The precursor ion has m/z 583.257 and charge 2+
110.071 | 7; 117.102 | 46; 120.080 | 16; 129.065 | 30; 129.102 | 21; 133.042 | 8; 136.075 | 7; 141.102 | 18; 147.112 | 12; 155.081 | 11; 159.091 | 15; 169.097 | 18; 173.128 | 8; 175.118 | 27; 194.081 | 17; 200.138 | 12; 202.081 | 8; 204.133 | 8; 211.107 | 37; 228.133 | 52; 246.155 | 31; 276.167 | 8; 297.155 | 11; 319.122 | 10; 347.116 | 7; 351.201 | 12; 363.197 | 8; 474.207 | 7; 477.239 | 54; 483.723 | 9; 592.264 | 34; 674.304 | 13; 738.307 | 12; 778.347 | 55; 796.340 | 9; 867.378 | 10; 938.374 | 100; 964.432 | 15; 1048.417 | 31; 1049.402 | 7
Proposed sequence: VQC[Carbamidomethyl]WDNSTR
Confidence in the match: 0.99
Molecular formula: C47H72N16O17S
Theoretical neutral mass: 1164.4982 Da
Matched intensity: 58%
Order taken from the database: V1-Q2
Annotation: 133.042 is imm. C(cam), 159.091 is imm. W, 175.118 is y1, 200.138 is a2, 202.081 is internal NS, 211.107 is b2-NH3, 228.133 is b2, 276.167 is y2, 319.122 is internal C[Carbamidomethyl]W-CO, 347.116 is internal C[Carbamidomethyl]W, 363.197 is y3, 477.239 is y4, 592.264 is y5, 778.347 is y6, 938.374 is y7, 1048.417 is y8-H2O, 1049.402 is y8-NH3

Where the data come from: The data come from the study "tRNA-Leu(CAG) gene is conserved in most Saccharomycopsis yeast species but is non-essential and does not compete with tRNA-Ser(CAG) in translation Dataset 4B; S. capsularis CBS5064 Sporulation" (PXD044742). The specimen is from Saccharomycopsis capsularis. The sample: strain: CBS 5064; material: cells; treatment: sporulation conditions; medium: YM agar; time: 24 days at 25 °C. Digestion of the proteins employed trypsin. Note that the instrument was Q Exactive. Multiply charged fragments may be listed at their singly charged m/z, since the data were charge-deconvoluted.